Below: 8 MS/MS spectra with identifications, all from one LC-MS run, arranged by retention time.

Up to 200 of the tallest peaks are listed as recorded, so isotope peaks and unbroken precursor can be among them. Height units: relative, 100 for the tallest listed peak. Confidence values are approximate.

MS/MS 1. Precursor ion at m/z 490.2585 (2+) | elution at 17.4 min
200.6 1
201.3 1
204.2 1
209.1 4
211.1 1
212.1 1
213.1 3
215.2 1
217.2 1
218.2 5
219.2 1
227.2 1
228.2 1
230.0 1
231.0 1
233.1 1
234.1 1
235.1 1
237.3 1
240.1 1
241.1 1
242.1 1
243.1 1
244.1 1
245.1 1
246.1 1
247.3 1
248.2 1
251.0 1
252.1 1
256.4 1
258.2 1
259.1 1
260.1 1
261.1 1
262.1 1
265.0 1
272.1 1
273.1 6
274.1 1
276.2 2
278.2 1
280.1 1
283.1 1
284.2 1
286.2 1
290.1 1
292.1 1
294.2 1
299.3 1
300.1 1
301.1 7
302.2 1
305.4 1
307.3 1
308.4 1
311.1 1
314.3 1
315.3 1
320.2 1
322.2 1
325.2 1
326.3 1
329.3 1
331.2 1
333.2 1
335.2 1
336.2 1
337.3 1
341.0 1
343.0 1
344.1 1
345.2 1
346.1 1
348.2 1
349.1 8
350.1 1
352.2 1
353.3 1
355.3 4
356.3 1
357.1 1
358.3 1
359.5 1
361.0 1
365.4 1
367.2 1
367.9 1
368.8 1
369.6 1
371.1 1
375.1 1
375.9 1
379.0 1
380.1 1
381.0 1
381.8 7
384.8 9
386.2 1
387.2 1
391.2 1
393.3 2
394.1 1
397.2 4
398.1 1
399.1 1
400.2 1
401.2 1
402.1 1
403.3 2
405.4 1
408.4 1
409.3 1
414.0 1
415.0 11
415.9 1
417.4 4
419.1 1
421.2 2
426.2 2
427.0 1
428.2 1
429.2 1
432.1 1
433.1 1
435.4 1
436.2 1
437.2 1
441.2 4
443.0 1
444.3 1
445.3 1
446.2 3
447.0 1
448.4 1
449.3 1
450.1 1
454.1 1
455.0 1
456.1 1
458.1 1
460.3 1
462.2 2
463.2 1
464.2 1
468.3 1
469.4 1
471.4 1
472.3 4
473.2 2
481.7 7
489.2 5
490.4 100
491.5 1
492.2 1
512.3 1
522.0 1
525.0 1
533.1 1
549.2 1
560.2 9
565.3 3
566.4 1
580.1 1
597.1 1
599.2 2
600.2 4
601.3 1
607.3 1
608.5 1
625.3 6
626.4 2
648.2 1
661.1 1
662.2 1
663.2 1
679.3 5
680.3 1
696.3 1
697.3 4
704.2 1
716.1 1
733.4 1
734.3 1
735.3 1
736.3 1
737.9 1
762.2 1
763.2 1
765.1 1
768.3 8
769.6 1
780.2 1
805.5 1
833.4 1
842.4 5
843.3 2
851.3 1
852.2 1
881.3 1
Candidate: HYNPLHAK
Confidence: 0.99
Interpreted peaks: y2 at 218.2, a2 at 273.1, b2 at 301.1, y3 at 355.3, y3 13C at 356.3, b6^2 at 381.8, a3 at 387.2, b3-H2O at 397.2, b3-H2O 13C at 398.1, b4 at 512.3, y5 at 565.3, y5 13C at 566.4, b5-H2O at 607.3, b5 at 625.3, b5 13C at 626.4, y6 at 679.3, y6 13C at 680.3, b7 at 833.4, y7 at 842.4, y7 13C at 843.3

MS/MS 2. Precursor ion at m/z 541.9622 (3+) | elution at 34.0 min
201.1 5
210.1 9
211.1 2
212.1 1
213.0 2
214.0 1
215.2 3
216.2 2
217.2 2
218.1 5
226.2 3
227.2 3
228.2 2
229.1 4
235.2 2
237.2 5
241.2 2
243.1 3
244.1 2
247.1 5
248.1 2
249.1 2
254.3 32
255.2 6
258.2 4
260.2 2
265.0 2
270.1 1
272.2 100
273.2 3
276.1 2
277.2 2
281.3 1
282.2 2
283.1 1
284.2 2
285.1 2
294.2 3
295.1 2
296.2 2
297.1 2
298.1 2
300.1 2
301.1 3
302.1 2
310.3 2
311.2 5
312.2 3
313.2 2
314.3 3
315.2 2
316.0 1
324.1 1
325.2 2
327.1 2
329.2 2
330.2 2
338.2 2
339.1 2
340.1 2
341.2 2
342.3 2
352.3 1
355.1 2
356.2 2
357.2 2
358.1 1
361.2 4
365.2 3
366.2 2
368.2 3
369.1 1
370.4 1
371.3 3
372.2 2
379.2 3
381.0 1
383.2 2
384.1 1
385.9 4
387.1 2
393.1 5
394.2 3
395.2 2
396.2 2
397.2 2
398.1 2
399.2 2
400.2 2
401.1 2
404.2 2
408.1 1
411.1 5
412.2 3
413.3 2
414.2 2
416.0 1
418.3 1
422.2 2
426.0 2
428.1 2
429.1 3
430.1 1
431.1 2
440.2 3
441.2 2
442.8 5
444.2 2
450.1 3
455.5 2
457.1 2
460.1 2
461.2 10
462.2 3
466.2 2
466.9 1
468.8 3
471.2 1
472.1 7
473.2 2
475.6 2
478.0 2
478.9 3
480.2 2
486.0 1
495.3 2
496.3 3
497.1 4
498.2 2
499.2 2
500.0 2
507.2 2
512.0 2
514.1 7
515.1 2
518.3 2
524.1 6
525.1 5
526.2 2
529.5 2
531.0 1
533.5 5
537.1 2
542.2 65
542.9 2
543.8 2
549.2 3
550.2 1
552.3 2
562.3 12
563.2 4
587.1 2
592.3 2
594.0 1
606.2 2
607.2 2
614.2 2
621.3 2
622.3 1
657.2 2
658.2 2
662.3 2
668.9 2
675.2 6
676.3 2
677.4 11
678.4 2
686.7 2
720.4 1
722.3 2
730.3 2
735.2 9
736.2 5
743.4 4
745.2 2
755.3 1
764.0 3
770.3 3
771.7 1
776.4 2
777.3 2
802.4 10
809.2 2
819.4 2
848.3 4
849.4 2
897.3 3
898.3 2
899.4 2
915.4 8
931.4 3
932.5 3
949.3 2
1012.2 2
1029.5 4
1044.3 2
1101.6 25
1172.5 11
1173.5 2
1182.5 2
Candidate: LAAHGVADITLTGGEAK
Confidence: 0.99
Interpreted peaks: y2 at 218.1, b4 at 393.1, y4 at 404.2, b5 at 450.1, y5 at 461.2, y5 13C at 462.2, b6 at 549.2, b6 13C at 550.2, y6 at 562.3, y6 13C at 563.2, y7 at 675.2, y7 13C at 676.3, b8 at 735.2, b8 13C at 736.2, y8 at 776.4, b9 at 848.3, b9 13C at 849.4

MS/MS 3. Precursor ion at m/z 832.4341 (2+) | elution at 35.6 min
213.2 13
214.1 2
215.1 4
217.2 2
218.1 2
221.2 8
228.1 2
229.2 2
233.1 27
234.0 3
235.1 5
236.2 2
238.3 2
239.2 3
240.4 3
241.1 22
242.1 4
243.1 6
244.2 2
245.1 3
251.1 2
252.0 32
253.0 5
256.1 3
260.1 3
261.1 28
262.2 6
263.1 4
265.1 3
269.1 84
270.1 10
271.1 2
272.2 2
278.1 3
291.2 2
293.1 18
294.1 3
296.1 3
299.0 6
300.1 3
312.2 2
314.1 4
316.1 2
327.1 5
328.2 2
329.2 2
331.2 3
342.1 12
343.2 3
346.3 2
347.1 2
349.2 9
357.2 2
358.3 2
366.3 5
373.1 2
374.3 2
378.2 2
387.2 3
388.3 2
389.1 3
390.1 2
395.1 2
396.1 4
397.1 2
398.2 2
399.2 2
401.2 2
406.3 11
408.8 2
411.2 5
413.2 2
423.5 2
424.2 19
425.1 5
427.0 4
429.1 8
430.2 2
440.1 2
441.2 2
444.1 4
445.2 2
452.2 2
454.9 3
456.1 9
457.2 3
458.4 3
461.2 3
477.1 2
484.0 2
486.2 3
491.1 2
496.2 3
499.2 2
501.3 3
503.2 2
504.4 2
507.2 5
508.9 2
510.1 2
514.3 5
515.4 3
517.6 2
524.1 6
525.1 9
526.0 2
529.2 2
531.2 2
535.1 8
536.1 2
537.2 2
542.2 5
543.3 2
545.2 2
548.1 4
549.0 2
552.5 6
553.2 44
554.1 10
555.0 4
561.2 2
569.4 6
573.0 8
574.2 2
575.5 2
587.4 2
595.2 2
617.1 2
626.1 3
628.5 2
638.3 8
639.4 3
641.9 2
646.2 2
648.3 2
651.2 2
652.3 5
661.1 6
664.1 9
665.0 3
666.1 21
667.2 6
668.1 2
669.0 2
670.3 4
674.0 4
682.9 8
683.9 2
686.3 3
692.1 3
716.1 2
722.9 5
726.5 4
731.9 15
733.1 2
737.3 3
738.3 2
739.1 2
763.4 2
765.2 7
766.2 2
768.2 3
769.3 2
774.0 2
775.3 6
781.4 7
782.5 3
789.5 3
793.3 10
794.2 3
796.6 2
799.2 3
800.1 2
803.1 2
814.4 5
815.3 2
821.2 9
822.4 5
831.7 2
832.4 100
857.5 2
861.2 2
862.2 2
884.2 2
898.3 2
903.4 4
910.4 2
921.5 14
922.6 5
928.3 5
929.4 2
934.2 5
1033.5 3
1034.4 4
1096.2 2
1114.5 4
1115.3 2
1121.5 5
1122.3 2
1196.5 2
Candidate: IVSPATSM(ox)SILSNEAK
Confidence: 0.90
Interpreted peaks: b2 at 213.2, y2 at 218.1, y4 at 461.2, b6 at 569.4, b7-H2O at 638.3, b7-H2O 13C at 639.4, y13^2 at 682.9, y11 at 1196.5

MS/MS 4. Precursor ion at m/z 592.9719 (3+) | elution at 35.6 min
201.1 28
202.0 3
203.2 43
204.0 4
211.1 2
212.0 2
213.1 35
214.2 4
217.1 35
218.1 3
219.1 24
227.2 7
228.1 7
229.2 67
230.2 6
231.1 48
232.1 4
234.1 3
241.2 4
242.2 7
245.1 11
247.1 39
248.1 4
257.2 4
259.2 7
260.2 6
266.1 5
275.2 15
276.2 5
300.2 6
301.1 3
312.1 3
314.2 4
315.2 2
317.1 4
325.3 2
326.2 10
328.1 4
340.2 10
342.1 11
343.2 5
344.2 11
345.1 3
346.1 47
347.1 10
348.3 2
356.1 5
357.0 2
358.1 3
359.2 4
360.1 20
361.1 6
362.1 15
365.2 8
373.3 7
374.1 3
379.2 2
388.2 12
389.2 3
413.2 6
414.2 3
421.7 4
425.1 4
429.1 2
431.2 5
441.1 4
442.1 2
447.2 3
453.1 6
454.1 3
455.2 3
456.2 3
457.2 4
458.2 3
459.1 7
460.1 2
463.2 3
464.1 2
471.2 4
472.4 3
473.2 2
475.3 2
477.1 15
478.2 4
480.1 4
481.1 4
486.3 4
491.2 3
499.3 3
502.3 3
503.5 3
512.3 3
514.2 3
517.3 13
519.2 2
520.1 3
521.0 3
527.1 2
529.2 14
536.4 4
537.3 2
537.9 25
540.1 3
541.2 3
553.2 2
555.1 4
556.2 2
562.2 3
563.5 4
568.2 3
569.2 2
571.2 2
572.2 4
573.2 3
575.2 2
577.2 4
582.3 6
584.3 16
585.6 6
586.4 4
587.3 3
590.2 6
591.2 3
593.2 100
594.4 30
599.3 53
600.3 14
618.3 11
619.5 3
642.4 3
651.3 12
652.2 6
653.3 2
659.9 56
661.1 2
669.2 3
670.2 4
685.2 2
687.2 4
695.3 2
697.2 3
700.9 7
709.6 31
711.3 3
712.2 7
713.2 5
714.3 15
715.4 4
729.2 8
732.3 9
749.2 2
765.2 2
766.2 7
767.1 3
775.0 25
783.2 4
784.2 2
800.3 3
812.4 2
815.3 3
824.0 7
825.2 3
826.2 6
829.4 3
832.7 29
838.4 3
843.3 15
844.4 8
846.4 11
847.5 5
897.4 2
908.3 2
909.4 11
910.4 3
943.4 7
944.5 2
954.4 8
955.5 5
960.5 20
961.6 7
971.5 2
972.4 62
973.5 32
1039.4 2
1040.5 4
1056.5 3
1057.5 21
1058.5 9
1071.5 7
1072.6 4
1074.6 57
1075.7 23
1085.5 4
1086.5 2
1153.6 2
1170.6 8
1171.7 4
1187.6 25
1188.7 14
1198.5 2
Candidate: IDMVMINNNNTELKK
Confidence: 0.99
Interpreted peaks: a2 at 201.1, b2 at 229.2, y4^2 at 259.2, y2 at 275.2, b3-H2O at 342.1, b3 at 360.1, b3 13C at 361.1, y3 at 388.2, y3 13C at 389.2, b4 at 459.1, b4 13C at 460.1, y4 at 517.3, y9^2 at 537.9, b5 at 590.2, b5 13C at 591.2, y5 at 618.3, y11^2 at 659.9, y12^2 at 709.6, y6 at 732.3, y13^2 at 775.0, y14^2 at 832.7, y7 at 846.4, y7 13C at 847.5, y8 at 960.5, y8 13C at 961.6, y9 at 1074.6, y9 13C at 1075.7, y10-NH3 at 1170.6, y10-NH3 13C at 1171.7, y10 at 1187.6, y10 13C at 1188.7

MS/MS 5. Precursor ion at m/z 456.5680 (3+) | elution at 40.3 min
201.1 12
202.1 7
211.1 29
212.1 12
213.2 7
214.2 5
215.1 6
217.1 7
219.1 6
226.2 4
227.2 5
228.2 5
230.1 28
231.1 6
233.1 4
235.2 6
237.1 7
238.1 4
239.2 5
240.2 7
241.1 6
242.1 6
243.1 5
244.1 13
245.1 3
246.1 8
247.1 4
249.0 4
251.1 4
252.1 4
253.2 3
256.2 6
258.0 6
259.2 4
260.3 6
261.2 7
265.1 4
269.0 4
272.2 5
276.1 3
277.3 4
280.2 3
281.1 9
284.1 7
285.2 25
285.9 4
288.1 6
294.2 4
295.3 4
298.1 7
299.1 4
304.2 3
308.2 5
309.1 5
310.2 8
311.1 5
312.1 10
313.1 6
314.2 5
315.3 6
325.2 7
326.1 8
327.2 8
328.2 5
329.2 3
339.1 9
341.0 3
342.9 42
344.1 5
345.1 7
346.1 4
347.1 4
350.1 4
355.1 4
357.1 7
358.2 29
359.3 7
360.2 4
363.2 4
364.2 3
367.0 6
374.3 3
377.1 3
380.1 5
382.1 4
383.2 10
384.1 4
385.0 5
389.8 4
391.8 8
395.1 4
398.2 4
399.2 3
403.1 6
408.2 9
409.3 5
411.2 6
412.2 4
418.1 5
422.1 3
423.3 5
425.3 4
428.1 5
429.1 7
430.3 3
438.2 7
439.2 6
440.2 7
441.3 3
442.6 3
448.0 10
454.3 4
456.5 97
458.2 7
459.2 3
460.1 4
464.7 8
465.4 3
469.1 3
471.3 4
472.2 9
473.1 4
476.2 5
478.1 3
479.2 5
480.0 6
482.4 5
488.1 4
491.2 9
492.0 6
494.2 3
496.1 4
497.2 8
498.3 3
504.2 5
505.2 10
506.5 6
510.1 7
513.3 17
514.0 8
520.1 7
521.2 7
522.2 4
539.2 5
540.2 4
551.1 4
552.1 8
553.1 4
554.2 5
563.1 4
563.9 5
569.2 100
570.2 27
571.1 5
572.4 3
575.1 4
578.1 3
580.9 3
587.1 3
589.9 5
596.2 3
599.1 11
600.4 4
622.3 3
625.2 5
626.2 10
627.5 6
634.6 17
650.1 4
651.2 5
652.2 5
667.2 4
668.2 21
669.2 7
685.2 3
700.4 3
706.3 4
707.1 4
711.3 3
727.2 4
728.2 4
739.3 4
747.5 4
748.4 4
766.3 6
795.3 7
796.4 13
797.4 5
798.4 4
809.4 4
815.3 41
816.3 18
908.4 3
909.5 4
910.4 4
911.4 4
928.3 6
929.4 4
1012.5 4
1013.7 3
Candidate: NDLPIFVPC(cam)HR
Confidence: 0.99
Interpreted peaks: b2 at 230.1, y4^2 at 285.2, y7^3 at 310.2, y2 at 312.1, b3-NH3 or y5-NH3^2 at 326.1, b3 or y8^3 at 342.9, y6^2 at 408.2, y3 at 472.2, y8^2 at 513.3, y4 at 569.2, y4 13C at 570.2, y5 at 668.2, y5 13C at 669.2, y6 at 815.3, y6 13C at 816.3

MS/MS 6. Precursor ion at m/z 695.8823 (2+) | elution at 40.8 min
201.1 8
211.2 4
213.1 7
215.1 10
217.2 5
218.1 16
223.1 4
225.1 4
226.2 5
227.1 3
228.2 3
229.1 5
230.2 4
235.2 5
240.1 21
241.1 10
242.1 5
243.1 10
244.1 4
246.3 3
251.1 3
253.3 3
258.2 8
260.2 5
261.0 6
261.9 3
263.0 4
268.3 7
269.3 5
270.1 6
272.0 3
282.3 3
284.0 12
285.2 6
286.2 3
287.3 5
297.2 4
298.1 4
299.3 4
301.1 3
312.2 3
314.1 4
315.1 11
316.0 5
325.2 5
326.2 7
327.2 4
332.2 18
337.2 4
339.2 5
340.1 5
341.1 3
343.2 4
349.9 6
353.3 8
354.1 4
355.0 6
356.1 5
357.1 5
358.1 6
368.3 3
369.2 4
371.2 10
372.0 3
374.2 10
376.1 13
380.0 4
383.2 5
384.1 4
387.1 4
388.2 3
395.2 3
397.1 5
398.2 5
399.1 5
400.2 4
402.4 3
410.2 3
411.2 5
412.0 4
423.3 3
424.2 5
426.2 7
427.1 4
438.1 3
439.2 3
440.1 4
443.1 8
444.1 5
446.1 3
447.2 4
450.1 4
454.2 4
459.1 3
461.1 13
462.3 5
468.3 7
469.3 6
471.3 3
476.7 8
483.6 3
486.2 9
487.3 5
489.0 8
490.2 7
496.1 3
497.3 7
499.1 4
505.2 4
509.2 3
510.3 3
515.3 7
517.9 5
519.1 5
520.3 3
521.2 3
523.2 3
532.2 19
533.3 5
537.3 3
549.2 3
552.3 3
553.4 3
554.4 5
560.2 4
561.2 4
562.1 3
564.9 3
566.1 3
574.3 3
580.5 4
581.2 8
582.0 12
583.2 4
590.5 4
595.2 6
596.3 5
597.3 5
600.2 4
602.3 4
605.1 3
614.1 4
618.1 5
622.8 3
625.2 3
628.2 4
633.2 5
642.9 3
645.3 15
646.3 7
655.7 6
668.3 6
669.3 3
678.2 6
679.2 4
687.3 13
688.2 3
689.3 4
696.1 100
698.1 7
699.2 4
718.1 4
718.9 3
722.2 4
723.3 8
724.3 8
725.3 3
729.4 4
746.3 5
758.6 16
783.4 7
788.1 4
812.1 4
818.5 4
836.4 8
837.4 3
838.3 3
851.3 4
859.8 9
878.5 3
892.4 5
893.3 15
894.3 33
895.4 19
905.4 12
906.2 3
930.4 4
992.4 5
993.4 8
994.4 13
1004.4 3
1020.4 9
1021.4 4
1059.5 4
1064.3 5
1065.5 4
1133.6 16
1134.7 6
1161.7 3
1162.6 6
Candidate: KELDFLLAENAK
Confidence: 0.99
Interpreted peaks: y2 at 218.1, b2-H2O at 240.1, b2 at 258.2, y3 at 332.2, a3 at 343.2, b3 at 371.2, b3 13C at 372.0, y4 at 461.1, y4 13C at 462.3, b4 at 486.2, y5 at 532.2, y5 13C at 533.3, y6 at 645.3, y6 13C at 646.3, precursor-H2O^2 at 687.3, b6 at 746.3, y7 at 758.6, y8 at 905.4, b8 at 930.4, b9 at 1059.5, y10 at 1133.6, y10 13C at 1134.7

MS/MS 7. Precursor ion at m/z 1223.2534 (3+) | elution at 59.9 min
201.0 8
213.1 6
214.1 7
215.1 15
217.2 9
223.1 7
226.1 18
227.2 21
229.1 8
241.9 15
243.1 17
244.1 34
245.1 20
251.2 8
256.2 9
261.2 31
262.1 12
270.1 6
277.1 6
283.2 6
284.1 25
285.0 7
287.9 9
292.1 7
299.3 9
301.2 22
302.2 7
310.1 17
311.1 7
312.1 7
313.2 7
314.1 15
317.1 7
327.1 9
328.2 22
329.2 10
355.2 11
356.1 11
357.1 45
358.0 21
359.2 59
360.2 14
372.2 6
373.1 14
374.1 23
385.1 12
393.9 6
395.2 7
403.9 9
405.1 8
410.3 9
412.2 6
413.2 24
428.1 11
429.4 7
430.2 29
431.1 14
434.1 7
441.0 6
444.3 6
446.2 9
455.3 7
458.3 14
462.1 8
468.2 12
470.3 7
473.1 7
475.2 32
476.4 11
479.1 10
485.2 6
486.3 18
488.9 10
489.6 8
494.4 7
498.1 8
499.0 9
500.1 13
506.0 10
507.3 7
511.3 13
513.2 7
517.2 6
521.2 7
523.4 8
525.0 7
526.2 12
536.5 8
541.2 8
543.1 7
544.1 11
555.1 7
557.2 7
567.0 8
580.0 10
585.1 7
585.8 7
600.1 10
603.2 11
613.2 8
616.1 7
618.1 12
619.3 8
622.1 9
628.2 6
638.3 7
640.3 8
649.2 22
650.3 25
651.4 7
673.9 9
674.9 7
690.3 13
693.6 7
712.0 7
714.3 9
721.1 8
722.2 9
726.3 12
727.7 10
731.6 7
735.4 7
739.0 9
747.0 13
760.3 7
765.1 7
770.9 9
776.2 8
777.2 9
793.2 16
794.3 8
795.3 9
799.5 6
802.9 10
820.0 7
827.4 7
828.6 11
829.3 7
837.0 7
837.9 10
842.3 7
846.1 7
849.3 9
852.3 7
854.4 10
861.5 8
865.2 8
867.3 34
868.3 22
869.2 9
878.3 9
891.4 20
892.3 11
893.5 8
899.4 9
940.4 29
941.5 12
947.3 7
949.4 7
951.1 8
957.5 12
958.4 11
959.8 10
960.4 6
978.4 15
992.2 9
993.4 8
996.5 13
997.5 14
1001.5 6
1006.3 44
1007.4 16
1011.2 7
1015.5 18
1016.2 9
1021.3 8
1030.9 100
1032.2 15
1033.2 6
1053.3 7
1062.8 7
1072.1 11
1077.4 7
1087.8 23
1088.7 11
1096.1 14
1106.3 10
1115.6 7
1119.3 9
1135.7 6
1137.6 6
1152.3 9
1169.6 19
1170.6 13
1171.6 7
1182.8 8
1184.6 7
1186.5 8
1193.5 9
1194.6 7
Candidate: LITLTNHFPFDLDEEDQLIDEYDSNSQTLNK
Confidence: 0.99
Interpreted peaks: b2 at 227.2, y2-NH3 at 244.1, y2 at 261.2, b3 at 328.2, y3-NH3 at 357.1, y3 at 374.1, y4 at 475.2, y5 at 603.2, y6 at 690.3, b7 at 793.2, b7 13C at 794.3, y8 at 891.4, y8 13C at 892.3, b8 at 940.4, b8 13C at 941.5, b16^2 at 951.1, y9 or y17^2 at 1006.3, y10 at 1169.6, y10 13C at 1170.6, b10 at 1184.6

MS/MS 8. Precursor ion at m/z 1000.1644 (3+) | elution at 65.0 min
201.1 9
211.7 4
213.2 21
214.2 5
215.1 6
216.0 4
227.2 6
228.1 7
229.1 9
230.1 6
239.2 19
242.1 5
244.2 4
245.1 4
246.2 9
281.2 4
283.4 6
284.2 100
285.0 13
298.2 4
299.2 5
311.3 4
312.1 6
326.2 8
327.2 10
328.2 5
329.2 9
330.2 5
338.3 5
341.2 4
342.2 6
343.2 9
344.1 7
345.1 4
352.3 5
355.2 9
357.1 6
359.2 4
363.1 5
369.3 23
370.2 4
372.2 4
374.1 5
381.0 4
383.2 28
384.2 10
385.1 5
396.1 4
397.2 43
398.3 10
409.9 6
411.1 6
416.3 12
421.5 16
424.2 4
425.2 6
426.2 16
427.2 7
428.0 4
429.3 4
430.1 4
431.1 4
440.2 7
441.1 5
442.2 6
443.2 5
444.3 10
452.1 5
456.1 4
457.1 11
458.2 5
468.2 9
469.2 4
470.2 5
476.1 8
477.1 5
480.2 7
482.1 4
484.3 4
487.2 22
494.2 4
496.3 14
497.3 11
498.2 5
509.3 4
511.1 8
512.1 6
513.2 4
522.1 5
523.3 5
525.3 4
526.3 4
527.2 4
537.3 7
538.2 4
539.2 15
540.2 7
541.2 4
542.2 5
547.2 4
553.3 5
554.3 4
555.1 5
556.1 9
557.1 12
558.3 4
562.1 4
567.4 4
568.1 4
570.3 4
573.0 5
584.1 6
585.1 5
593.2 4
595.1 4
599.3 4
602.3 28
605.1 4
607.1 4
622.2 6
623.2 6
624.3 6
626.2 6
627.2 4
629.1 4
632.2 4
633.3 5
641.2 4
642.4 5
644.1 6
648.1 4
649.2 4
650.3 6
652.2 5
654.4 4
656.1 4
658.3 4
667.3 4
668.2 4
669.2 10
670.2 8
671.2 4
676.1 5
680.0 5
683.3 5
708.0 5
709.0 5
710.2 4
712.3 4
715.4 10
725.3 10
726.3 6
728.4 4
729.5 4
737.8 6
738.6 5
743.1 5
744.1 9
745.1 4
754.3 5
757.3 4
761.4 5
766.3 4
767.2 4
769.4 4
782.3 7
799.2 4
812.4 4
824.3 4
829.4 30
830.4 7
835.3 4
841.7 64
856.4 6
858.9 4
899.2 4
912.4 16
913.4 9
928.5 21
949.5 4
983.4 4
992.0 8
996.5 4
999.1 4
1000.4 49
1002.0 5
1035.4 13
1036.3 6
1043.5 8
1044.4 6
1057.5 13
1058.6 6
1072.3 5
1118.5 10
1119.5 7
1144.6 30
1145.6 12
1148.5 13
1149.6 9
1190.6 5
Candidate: DINTILENTISDPVGPEFMAPPTREEI
Confidence: 0.90
Interpreted peaks: a2 at 201.1, b2 at 229.1, b3 at 343.2, b4-H2O at 426.2, b4 at 444.3, b5-H2O at 539.2, b5 at 557.1, b5 13C at 558.3, y6 at 744.1, y6 13C at 745.1, y7 at 841.7, y8 at 912.4, y10 at 1190.6

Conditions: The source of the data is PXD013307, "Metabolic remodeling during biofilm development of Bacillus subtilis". organism=Bacillus subtilis subsp. subtilis NCIB 3610 = ATCC 6051 = DSM 10. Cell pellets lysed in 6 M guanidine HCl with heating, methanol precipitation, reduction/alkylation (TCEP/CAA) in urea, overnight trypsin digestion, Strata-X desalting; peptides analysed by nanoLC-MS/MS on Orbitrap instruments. Recorded for this sample: strain: NCIB 3610; material: pellicle biofilm cells; time: 32 h. Proteolysis: trypsin. Spectra were acquired by HCD fragmentation. The fragment scans are low resolution (about ±0.5 m/z).